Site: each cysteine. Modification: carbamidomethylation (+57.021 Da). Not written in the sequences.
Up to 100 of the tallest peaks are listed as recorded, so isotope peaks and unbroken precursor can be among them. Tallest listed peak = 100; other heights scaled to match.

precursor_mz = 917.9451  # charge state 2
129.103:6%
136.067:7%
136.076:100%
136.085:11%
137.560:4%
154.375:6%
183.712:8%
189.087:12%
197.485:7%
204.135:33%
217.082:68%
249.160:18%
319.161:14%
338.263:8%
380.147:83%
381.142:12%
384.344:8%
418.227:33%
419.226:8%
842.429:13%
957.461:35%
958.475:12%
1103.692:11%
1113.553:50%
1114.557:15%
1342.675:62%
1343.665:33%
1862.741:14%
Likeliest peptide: SEYITQGVDSSHIVDGK
Probability correct: 99%
Other possibilities: none close
Elemental formula: C78H123N21O30; Monoisotopic mass: 1833.8745 Da; Backbone bonds with an ion: 9 of 16; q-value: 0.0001; Precursor neutral mass: 1833.876 Da; Order taken from the database: S1-E2, T5-Q6, G7-V8, S10-I13, G16-K17
Fragment ions: 129.10 -> y1-H2O; 136.08 -> imm. Y; 189.09 -> a2; 204.14 -> y2; 217.08 -> b2; 319.16 -> y3; 380.15 -> b3; 418.23 -> y4; 419.23 -> y4 isotope; 842.43 -> y8; 957.46 -> y9; 1113.55 -> y11; 1114.56 -> y11 isotope; 1342.68 -> y13

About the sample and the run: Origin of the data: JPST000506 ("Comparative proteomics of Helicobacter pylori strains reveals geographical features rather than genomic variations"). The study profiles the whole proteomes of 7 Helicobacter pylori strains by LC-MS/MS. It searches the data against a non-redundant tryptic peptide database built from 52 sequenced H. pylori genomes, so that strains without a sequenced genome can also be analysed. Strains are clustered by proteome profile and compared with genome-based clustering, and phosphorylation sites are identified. Recorded for this sample: organism: Helicobacter pylori. Peptides were generated by digestion with trypsin.